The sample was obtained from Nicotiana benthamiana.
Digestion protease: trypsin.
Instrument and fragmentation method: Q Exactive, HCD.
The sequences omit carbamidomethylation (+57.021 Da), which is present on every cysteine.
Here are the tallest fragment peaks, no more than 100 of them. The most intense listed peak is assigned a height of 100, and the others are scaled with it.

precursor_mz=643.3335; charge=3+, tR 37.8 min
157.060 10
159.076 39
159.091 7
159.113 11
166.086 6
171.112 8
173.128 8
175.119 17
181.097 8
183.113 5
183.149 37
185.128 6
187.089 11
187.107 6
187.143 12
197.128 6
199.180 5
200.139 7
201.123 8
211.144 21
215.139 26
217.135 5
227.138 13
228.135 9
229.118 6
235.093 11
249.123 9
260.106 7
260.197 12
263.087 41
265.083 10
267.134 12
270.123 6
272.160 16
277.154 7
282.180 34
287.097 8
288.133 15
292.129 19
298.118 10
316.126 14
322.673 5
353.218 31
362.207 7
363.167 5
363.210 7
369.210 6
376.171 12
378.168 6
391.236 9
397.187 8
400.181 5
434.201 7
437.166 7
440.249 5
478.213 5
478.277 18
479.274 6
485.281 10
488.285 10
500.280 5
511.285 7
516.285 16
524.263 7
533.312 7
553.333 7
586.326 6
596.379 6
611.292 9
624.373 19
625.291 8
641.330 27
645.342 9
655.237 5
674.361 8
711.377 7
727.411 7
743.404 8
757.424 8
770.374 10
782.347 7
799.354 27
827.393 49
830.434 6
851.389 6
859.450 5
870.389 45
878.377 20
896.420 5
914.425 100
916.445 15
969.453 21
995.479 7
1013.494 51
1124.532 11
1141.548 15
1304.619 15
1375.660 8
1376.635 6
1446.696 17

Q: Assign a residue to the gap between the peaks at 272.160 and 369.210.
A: The gap comes to 97.050. The residue that fits is proline (P), residue mass 97.053.

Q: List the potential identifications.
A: {"SALPIAAYQVSGEYSMIK": "very high"}

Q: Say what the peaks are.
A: 159.076 [b(2)], 260.197 [y(2)], 272.160 [b(3)], 282.180 [ALP internal], 353.218 [PIAA internal], 363.167 [AYQ internal], 369.210 [b(4)], 391.236 [y(3)], 434.201 [AAYQ internal], 437.166 [SGEY internal], 553.333 [b(6)], 596.379 [a(7)], 624.373 [b(7)], 641.330 [y(5)], 770.374 [y(6)], 827.393 [y(7)], 896.420 [y(8)-H2O], 914.425 [y(8)], 995.479 [y(9)-H2O], 1013.494 [y(9)], 1124.532 [y(10)-NH3], 1141.548 [y(10)], 1304.619 [y(11)], 1375.660 [y(12)], 1446.696 [y(13)]

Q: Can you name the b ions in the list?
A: b2, b3, b4, b6 and b7.